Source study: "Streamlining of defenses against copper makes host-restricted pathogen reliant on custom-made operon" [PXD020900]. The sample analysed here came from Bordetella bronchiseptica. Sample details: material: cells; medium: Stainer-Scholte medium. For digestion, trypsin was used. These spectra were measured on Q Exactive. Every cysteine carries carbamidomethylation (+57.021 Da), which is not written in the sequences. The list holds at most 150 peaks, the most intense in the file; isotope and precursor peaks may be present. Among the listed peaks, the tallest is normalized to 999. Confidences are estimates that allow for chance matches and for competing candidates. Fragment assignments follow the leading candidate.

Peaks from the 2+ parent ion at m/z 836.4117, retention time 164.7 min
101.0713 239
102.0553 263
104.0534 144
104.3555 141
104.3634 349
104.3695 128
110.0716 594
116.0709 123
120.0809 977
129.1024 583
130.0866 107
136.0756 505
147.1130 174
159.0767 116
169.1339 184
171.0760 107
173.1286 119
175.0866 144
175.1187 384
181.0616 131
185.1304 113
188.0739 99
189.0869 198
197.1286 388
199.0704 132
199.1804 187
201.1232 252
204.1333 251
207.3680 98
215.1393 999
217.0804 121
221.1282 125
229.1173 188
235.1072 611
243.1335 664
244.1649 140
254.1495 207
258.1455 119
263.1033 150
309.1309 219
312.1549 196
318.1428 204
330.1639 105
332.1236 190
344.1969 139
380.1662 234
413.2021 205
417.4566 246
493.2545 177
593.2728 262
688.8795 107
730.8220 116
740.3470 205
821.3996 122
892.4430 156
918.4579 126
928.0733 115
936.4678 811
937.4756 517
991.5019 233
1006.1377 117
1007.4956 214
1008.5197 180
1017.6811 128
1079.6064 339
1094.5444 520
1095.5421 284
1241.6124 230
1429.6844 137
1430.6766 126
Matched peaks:
m/z 147.1130: y1
m/z 593.2728: y5
m/z 740.3470: y6
m/z 936.4678: y8
m/z 1007.4956: y9
m/z 1094.5444: y10
m/z 1241.6124: y11
m/z 1429.6844: y13
m/z 243.1335: b2
m/z 330.1639: b3
m/z 129.1024: y1-H2O
m/z 130.0866: y1-NH3
m/z 258.1455: y2-H2O
m/z 821.3996: y7-H2O
m/z 918.4579: y8-H2O
m/z 312.1549: b3-H2O
m/z 413.2021: b4-H2O
m/z 215.1393: a2
m/z 344.1969: internal PVF
m/z 102.0553: imm. E
m/z 120.0809: imm. F
m/z 937.4756: y8 isotope
m/z 1095.5421: y10 isotope
m/z 1430.6766: y13 isotope
Sequence: LESTFSAPVFSTEEK
Confidence: 99%
PTMs: none
Chemical formula: C75H114N16O27
Monoisotopic mass: 1670.8039 Da
Mass error: +2.9 ppm
Precursor neutral mass: 1670.809 Da